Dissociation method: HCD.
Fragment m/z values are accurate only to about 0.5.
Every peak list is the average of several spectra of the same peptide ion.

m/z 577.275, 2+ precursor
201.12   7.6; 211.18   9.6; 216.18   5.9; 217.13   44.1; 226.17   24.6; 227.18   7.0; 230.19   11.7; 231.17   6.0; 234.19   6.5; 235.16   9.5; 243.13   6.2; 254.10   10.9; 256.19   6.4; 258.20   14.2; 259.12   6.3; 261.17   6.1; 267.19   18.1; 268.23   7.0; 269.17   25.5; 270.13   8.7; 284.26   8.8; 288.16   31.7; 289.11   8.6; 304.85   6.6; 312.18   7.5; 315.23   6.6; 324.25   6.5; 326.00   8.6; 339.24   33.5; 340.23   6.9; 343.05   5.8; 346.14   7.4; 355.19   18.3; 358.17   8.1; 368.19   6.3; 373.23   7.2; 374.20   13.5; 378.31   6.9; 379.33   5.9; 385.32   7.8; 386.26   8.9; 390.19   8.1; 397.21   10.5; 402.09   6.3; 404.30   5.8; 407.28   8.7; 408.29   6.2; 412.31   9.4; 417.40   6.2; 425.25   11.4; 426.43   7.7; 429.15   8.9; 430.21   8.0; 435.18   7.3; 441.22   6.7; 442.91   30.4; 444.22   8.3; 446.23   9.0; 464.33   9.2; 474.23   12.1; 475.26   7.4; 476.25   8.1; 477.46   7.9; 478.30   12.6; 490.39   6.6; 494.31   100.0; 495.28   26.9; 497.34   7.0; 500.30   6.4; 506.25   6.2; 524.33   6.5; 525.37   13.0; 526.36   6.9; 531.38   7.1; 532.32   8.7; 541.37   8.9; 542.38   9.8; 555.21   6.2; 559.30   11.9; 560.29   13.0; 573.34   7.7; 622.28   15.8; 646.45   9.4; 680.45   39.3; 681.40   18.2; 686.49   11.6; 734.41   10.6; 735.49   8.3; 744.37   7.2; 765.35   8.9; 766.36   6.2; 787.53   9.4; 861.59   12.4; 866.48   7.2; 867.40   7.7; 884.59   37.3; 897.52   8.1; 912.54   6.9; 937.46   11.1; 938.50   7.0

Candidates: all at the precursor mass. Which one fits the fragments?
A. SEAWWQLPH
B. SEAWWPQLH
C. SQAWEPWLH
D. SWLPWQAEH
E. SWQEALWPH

B

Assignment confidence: very high, 99%
Peak assignments: b2+ (217.13), y2+ (269.17), b3+ (288.16), y3+ (397.21), b4+ (474.23), y4+ (494.31), y4+ iso1 (495.28), y5+ (680.45), y5+ iso1 (681.40), y6+ (866.48), b7-H2O+ (867.40), y7+ (937.46), y7+ iso1 (938.50)